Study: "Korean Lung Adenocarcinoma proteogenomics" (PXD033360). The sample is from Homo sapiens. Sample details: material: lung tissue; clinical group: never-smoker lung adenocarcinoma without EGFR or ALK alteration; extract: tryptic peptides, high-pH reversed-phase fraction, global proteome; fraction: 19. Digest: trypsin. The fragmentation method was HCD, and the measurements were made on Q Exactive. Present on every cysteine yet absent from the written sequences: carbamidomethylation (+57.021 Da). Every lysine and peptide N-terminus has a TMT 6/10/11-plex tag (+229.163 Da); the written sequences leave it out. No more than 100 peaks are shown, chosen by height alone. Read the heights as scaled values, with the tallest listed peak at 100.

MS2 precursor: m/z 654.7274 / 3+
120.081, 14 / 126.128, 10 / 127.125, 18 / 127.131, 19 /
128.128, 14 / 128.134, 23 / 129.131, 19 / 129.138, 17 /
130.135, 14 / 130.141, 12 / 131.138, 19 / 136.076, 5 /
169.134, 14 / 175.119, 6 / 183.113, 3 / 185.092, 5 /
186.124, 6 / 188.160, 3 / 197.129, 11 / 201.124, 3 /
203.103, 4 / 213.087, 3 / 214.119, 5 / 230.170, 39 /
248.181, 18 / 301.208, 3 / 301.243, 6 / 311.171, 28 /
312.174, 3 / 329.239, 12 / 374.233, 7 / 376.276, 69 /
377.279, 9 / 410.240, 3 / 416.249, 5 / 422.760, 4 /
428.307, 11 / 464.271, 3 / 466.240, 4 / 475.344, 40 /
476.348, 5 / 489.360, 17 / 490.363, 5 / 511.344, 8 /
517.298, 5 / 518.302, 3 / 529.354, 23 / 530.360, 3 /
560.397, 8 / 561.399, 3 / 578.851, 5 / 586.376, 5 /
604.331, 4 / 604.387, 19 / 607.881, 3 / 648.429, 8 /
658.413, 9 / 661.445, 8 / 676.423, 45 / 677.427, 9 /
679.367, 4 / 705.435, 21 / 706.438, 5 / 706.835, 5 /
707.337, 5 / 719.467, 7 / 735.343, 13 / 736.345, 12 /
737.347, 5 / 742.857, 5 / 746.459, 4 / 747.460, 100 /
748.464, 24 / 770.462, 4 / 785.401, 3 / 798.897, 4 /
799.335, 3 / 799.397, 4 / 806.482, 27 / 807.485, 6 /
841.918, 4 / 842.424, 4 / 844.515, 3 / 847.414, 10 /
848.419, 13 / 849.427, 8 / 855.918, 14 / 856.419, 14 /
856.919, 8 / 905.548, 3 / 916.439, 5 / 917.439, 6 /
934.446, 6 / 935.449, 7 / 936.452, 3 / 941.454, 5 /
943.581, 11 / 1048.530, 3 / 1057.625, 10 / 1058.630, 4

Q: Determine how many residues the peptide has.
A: 14 residues.

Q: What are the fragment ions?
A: 376.276 -> y1+ +K, 475.344 -> y2+ +V, 604.387 -> y3+ +E, 705.435 -> y4+ +T, 806.482 -> y5+ +T, 905.548 -> y6+ +V, 329.239 -> b1+ +V, 428.307 -> b2+ +V, 529.354 -> b3+ +T, 676.423 -> b4+ +F, 747.460 -> b5+ +A, 844.515 -> b6+ +P, 943.581 -> b7+ +V, 1057.625 -> b8+ +N, 586.376 -> y3-H2O+, 511.344 -> b3-H2O+, 658.413 -> b4-H2O+, 301.243 -> a1+, 648.429 -> a4+, 719.467 -> a5+, 169.134 -> int. PV-CO, 183.113 -> int. VT-H2O, 185.092 -> int. TT-H2O, 186.124 -> int. VN-CO, 197.129 -> int. PV, 201.124 -> int. VT, 203.103 -> int. TT, 214.119 -> int. VN, 311.171 -> int. PVN, 410.240 -> int. PVNV, 120.081 -> immonium F, 230.170 -> tag ion, 126.128 -> reporter ion, 127.125 -> reporter ion, 127.131 -> reporter ion, 128.128 -> reporter ion, 128.134 -> reporter ion, 129.131 -> reporter ion, 129.138 -> reporter ion, 130.135 -> reporter ion, 130.141 -> reporter ion, 131.138 -> reporter ion, 312.174 -> int. PVN isotope, 377.279 -> y1+ isotope, 476.348 -> y2+ isotope, 530.360 -> b3+ isotope, 677.427 -> b4+ isotope, 706.438 -> y4+ isotope, 748.464 -> b5+ isotope, 807.485 -> y5+ isotope, 1058.630 -> b8+ isotope

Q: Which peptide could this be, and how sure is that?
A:
#1 VVTFAPVNVTTEVK (prob. 99%)

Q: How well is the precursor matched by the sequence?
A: Calculated m/z 654.7274 implies an error of 0.0 ppm.

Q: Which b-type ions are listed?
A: b1, b2, b3, b4, b5, b6, b7 and b8.

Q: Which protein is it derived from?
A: Elongation factor 1-alpha 1 (EEF1A1, P68104), residues 277 to 290; it is shared, with other genes numbering 1.

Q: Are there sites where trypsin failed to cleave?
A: None.